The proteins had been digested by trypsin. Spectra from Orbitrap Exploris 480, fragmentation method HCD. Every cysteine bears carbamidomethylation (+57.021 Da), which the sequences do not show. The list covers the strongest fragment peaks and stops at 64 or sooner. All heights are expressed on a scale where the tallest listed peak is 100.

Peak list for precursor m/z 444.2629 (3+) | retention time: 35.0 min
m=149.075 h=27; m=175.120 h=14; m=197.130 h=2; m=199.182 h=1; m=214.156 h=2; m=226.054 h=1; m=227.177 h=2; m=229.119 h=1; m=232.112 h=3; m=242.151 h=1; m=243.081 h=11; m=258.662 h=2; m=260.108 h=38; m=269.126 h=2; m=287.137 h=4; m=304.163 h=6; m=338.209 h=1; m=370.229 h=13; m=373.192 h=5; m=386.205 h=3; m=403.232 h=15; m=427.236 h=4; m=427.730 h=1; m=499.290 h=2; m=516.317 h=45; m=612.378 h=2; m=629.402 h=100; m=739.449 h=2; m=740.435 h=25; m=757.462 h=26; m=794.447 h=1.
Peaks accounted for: 175.120 [y1], 403.232 [y3], 516.317 [y4], 258.662 [y4 2+], 629.402 [y5], 386.205 [y3-NH3], 499.290 [y4-NH3], 612.378 [y5-NH3], 199.182 [int LI-CO], 227.177 [int LI], 229.119 [int ID]
Potential peptides:
#1 SMVLTLGLIDLR | good, 90%
Mass error: -1.6 ppm
Share of listed intensity explained: 51%
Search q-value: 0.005